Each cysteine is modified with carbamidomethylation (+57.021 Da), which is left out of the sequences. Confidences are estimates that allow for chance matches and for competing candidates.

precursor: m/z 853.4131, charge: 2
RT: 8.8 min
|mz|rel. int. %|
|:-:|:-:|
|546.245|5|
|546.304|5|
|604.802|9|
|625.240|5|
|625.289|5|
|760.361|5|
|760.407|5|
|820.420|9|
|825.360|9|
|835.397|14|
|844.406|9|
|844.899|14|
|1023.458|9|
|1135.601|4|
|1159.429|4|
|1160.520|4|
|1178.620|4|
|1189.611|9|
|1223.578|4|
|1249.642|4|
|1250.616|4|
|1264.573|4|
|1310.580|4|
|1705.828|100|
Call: VYGHDGSGHLHNWVK, 0.60
Peak assignments: {"y4": 546.304, "b10": 1023.458, "b11": 1160.520, "prec-H2O^2+": 844.406, "prec-NH3^2+": 844.899, "prec": 1705.828}

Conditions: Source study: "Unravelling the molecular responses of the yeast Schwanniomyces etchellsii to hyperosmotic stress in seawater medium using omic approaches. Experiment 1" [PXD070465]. Conditions of this sample: organism: Schwanniomyces etchellsii; strain: CECT 11406; material: yeast cells. Cleavage enzyme: trypsin. MS instrument: TripleTOF 6600+.